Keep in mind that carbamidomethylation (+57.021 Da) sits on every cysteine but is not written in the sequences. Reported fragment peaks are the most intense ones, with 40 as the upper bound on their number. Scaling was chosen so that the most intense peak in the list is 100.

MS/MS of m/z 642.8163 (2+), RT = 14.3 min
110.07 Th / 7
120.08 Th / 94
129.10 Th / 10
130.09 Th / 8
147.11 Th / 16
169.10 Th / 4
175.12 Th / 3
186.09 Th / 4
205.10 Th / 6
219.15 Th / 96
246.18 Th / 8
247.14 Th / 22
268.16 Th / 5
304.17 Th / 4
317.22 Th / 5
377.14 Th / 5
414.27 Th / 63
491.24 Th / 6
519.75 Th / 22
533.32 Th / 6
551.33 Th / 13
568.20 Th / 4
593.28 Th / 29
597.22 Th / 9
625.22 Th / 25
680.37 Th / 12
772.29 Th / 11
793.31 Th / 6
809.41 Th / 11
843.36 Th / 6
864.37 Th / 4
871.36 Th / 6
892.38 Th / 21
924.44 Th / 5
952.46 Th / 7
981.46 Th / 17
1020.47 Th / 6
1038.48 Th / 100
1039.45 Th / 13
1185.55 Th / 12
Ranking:
- VFGGDEEHPAVK: confident, 99%
PTMs: none; Chemical formula: C57H85N15O19; Theoretical neutral mass: 1283.6146 Da; Precursor mass error: +2.7 ppm; Matched intensity: 85%; Backbone bonds with an ion: 11 of 11; Organism: Sordaria macrospora; Observed mass: 1283.618 Da; Order taken from the database: none
Identified fragments:
- 110.07: immonium H
- 120.08: immonium F
- 129.10: y1-H2O
- 130.09: y1-NH3
- 147.11: y1
- 169.10: internal PA
- 205.10: internal FG
- 219.15: a2
- 246.18: y2
- 247.14: b2
- 268.16: internal PAV
- 304.17: b3
- 317.22: y3
- 377.14: internal FGGD
- 414.27: y4
- 491.24: y9++
- 519.75: y10++
- 551.33: y5
- 593.28: y11++
- 680.37: y6
- 809.41: y7
- 871.36: b8
- 924.44: y8
- 981.46: y9
- 1020.47: y10-H2O
- 1038.48: y10
- 1039.45: b10
- 1185.55: y11

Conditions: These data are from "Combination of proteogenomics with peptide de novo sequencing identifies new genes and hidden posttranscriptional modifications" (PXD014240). Sample: Sordaria macrospora. Recorded for this sample: strain: R19027 (wild type); genotype: wild type; genome: PRJNA391581; material: mycelium; time: 7 days; medium: BMM liquid medium; method: trypsin digestion, pH 8. The proteins underwent trypsin digestion.